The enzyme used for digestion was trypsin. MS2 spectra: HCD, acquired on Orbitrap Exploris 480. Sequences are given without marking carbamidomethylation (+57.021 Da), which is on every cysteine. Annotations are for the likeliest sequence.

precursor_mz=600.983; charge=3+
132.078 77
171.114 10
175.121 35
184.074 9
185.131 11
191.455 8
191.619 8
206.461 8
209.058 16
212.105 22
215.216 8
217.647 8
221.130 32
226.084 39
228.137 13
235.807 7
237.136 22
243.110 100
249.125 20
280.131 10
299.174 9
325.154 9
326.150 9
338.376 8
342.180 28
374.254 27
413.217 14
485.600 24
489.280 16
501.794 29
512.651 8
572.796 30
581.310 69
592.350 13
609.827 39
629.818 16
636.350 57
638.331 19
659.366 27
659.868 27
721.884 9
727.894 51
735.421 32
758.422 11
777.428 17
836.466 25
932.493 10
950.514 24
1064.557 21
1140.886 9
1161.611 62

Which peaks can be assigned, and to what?
m/z 175.12: y1
m/z 374.25: y3
m/z 489.28: y4
m/z 636.35: y5
m/z 735.42: y6
m/z 836.47: y7
m/z 950.51: y8
m/z 1064.56: y9
m/z 1161.61: y10
m/z 581.31: y10 2+
m/z 638.33: y11 2+
m/z 243.11: b2
m/z 342.18: b3
m/z 413.22: b4
m/z 572.80: y10-NH3 2+
m/z 629.82: y11-NH3 2+
m/z 721.88: y13-NH3 2+
m/z 226.08: b2-NH3
m/z 325.15: b3-NH3
m/z 171.11: int(VA)
m/z 185.13: int(AL)
m/z 212.11: int(NP)
m/z 228.14: int(QV)
m/z 299.17: int(QVA)
m/z 326.15: int(NPN)

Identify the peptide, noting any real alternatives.
NQVALNPNNTVFDAKR (99%)